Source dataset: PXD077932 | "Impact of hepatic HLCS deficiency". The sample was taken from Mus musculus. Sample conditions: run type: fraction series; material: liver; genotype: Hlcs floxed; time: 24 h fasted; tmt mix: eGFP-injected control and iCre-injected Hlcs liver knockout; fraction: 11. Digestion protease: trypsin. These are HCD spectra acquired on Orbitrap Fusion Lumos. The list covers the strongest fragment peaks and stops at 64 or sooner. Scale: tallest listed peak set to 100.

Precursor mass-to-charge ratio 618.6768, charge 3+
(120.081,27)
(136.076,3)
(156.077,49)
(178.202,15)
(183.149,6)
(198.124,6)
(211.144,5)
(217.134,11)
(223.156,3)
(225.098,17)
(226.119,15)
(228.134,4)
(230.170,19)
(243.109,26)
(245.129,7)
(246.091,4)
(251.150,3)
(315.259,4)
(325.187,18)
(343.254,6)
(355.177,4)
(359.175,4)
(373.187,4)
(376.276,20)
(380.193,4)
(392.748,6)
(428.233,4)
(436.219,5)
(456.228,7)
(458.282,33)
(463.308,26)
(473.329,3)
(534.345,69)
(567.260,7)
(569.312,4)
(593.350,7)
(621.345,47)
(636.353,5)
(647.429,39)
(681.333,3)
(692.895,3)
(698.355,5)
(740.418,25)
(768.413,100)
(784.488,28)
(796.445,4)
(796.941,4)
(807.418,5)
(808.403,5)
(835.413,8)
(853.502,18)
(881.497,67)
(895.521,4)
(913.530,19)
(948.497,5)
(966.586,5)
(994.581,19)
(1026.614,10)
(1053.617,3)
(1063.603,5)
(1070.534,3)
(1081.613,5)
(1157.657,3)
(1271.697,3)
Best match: FPQPLNMLEHLASK(+229.16) (99%)
Chemical formula: C82[13C]4H137N20[15N]O22S
Theoretical neutral mass: 1853.0072 Da
Mass error: +0.7 ppm
Bonds covered: 12 of 13
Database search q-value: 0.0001
Protein match: Neutral alpha-glucosidase AB (Ganab, Q8BHN3)
Location: 446-459
Organism: Mus musculus
Stretches of unproven order: F1-P2
Interpreted peaks: 120.081 imm(F), 217.134 a2, 223.156 y2-H2O^2, 230.170 whole tag, 245.129 b2, 325.187 int. PLN, 355.177 b3-H2O, 359.175 int. LNM, 373.187 b3, 376.276 y1, 380.193 int. LEH, 392.748 y5^2, 456.228 int. PLNM, 463.308 y2, 534.345 y3, 569.312 int. PLNML, 636.353 y9^2, 647.429 y4, 692.895 y10^2, 698.355 int. PLNMLE, 784.488 y5, 796.445 y12-H2O^2, 796.941 y12-NH3^2, 895.521 y6-H2O, 913.530 y6, 1026.614 y7, 1070.534 b9, 1157.657 y8, 1271.697 y9